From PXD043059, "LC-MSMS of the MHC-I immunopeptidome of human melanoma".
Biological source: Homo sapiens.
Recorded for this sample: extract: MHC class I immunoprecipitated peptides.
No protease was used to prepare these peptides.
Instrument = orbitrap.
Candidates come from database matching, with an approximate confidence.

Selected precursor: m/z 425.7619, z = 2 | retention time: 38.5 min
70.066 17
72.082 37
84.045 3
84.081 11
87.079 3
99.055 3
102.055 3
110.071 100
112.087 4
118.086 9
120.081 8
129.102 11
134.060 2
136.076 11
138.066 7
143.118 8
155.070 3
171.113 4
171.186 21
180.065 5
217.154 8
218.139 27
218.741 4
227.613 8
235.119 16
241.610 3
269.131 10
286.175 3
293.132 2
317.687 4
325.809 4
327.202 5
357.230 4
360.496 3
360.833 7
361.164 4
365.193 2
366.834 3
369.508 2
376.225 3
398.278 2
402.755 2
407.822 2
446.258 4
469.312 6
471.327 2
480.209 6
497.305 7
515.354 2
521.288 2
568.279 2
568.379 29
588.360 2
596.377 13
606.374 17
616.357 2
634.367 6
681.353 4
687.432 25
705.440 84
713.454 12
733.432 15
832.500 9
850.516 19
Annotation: 118.09: y1 +V, 217.15: y2 +V, 515.35: y5 +KGL, 713.45: y7 +PT, 357.23: y7^2, 235.12: b2 +HP, 521.29: b5 +TKG, 634.37: b6 +L, 317.69: b6^2, 733.43: b7 +V, 616.36: b6-H2O, 606.37: a6, 705.44: a7, 850.52: p, 327.20: int(PTK), 398.28: int(KGLV), 497.31: int(PTKGL), 596.38: int(PTKGLV), 70.07: immonium P, 72.08: immonium V, 84.08: immonium K-NH3, 110.07: immonium H
Proposed peptide: HPTKGLVV
Probability correct: 0.99
Alternative assignments: none
Modified residues: none
Precursor mass error: +2.4 ppm
Bonds covered: 6 of 7
From protein: pre-mRNA 3' end processing protein WDR33 (WDR33, Q9C0J8)
Position in protein: 253-260
Protein's organism: Homo sapiens
Observed mass: 849.509 Da
Residues the ladder does not order: K4-G5